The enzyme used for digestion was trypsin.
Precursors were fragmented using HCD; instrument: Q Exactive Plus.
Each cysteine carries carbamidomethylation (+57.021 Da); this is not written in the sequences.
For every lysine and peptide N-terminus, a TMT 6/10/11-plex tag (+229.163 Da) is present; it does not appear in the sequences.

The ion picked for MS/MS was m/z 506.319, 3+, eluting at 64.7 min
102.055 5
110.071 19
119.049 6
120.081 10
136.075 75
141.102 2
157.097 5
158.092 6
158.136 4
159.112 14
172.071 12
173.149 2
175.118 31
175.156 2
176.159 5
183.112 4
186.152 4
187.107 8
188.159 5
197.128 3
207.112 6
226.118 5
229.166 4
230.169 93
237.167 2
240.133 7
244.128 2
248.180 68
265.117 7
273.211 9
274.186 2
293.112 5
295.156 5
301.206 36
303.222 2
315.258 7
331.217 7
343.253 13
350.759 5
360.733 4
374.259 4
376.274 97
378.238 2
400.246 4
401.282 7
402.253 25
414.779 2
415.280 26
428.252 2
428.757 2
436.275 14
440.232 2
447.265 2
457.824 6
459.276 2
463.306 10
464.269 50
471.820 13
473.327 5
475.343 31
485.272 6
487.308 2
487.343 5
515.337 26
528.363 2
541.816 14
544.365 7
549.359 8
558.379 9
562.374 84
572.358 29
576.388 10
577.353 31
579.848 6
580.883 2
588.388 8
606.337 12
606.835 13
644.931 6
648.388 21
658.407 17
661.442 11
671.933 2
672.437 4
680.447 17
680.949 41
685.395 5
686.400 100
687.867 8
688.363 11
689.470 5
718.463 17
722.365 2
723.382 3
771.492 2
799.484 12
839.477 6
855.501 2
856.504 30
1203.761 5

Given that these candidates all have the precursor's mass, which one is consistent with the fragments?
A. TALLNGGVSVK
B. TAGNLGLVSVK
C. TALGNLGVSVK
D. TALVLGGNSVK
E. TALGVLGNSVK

C. Tally of matched b and y ions: 10 for A, 9 for B, 12 for C, 6 for D and 7 for E.

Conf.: almost certain, 99%
Matched peaks:
376.274: y1
475.343: y2
562.374: y3
661.442: y4
718.463: y5
331.217: b1
402.253: b2
515.337: b3
572.358: b4
686.400: b5
799.484: b6
856.504: b7
544.365: y3-H2O
839.477: b7-NH3
303.222: a1
374.259: a2
487.343: a3
658.407: a5
771.492: a6
226.118: int(GVS-H2O)
244.128: int(GVS)
230.169: cleaved tag